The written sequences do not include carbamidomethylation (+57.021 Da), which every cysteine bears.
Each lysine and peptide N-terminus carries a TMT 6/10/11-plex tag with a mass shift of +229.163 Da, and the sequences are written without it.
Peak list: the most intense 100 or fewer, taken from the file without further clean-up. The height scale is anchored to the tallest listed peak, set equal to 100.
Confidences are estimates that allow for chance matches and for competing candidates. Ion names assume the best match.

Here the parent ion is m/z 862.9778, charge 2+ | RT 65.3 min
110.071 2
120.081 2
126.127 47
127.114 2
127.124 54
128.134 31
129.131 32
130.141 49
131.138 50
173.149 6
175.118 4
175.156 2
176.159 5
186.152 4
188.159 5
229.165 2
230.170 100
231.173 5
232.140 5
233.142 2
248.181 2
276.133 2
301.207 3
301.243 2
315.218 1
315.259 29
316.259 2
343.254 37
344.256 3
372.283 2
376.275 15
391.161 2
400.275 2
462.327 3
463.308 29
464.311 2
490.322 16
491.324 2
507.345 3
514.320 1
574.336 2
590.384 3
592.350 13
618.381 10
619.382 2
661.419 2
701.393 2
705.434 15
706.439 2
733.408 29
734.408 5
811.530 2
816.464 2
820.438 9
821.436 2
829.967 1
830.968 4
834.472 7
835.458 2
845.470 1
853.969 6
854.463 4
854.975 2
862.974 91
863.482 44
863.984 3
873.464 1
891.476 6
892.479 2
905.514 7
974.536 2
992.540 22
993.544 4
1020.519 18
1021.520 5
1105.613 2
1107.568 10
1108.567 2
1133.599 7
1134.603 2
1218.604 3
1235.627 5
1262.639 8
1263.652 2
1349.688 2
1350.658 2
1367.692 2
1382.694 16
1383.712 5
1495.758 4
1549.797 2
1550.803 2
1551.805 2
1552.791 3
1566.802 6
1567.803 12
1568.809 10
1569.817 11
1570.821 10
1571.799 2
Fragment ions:
- 376.275: y1 +K
- 463.308: y2 +S
- 592.350: y3 +E
- 705.434: y4 +L
- 834.472: y5 +E
- 905.514: y6 +A
- 992.540: y7 +S
- 1107.568: y8 +D
- 1235.627: y9 +Q
- 1382.694: y10 +F
- 343.254: b1 +I
- 490.322: b2 +F
- 618.381: b3 +Q
- 733.408: b4 +D
- 820.438: b5 +S
- 891.476: b6 +A
- 1020.519: b7 +E
- 1133.599: b8 +L
- 1262.639: b9 +E
- 1349.688: b10 +S
- 574.336: y3-H2O
- 816.464: y5-H2O
- 974.536: y7-H2O
- 1218.604: y9-NH3
- 873.464: b6-H2O
- 315.259: a1
- 462.327: a2
- 590.384: a3
- 863.482: a6
- 1105.613: a8
- 853.969: parent-H2O++
- 862.974: parent++
- 276.133: FQ internal
- 391.161: FQD internal
- 120.081: imm(F)
- 230.170: cleaved tag
- 126.127: tag reporter
- 127.124: tag reporter
- 128.134: tag reporter
- 129.131: tag reporter
- 130.141: tag reporter
- 131.138: tag reporter
- 231.173: cleaved tag iso1
- 344.256: b1 iso1
- 464.311: y2 iso1
- 491.324: b2 iso1
- 619.382: b3 iso1
- 706.439: y4 iso1
- 734.408: b4 iso1
- 821.436: b5 iso1
- 854.463: parent-H2O++ iso1
- 892.479: b6 iso1
- 993.544: y7 iso1
- 1021.520: b7 iso1
- 1108.567: y8 iso1
- 1134.603: b8 iso1
- 1263.652: b9 iso1
Matches:
* IFQDSAELESK [99%]
Chemical formula: C71[13C]8H127N15[15N]2O25
Calculated monoisotopic mass: 1723.9398 Da
Intensity explained: 86%
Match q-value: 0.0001
Source protein: Ribonucleoside-diphosphate reductase subunit M2 (Rrm2, P11157)
Location: 51-61
Taxon: Mus musculus
Order not shown by the fragments: none

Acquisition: The study covers Homo sapiens and Mus musculus. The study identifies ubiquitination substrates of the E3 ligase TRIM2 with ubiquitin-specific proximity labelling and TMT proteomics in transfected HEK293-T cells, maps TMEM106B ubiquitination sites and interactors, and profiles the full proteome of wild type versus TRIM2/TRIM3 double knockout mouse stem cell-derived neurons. Conditions of this sample: method: TMT isobaric labelling, high pH reversed-phase fractionation, nanoLC-MS/MS DDA; fraction: fraction 11. Enzyme: trypsin. Fragmentation mode: HCD.